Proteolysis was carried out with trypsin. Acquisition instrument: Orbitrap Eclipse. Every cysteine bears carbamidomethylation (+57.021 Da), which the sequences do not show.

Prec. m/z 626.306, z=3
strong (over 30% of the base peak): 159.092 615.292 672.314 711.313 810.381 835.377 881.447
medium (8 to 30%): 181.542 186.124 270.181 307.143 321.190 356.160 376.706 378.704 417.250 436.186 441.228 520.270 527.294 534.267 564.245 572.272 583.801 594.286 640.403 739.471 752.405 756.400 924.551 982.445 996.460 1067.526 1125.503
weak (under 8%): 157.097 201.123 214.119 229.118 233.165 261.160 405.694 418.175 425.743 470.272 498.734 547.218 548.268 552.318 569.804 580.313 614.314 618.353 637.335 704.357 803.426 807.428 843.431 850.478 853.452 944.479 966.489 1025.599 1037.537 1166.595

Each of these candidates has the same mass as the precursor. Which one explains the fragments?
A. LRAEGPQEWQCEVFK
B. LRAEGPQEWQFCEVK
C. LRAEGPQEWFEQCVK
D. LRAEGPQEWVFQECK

Choice D (LRAEGPQEWVFQECK). Series b and y, matched ions: 13 for A, 13 for B, 14 for C and 20 for D.

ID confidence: 99%
Labelled peaks: imm. W at 159.092 | y2+ at 307.143 | y5++ at 356.160 | b7++ at 376.706 | y6++ at 405.694 | y3-H2O+ at 418.175 | y3+ at 436.186 | b8++ at 441.228 | b4+ at 470.272 | y7++ at 498.734 | b5+ at 527.294 | b9++ at 534.267 | y4-NH3+ at 547.218 | y4+ at 564.245 | b10++ at 583.801 | y5+ at 711.313 | b7+ at 752.405 | y6+ at 810.381 | a8+ at 853.452 | b8+ at 881.447 | y7+ at 996.460 | b9+ at 1067.526 | y8+ at 1125.503 | b10+ at 1166.595